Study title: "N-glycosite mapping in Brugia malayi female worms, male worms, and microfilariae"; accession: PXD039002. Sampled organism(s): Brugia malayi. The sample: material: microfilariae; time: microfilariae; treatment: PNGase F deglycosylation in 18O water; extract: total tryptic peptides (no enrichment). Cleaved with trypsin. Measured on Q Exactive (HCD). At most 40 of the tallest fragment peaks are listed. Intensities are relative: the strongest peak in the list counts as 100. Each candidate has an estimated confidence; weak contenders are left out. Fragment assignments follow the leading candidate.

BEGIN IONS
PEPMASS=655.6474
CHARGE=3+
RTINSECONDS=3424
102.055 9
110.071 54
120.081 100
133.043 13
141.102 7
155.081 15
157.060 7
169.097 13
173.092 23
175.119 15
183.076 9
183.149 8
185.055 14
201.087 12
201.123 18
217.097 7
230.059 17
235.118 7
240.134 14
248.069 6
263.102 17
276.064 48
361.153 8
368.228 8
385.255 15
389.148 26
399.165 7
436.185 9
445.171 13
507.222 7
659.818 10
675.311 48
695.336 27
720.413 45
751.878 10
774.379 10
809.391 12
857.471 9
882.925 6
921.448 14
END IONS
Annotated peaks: 175.119 y1; 385.255 y3; 720.413 y6; 857.471 y7; 659.818 y11++; 695.336 y12++; 751.878 y13++; 809.391 y14++; 882.925 y15++; 201.087 b2; 368.228 y3-NH3; 183.076 b2-H2O; 445.171 b4-H2O; 102.055 a1; 173.092 a2; 235.118 int(HP); 263.102 int(FD); 110.071 H immonium; 120.081 F immonium
Potential peptides:
1) EAFDIANDTMHPTHPIR (99%)
Modifications: none
Molecular formula: C85H129N25O27S
Cleavages seen: 9 of 16
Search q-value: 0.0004
Observed mass: 1963.920 Da
Probably co-isolated: C[+57.0215]DIFVPAAC[+57.0215]EK/2 at m/z 655.30, with 276.064 b2; 389.148 b3; 436.185 y3; 507.222 y4; 675.311 y6; 774.379 y7; 921.448 y8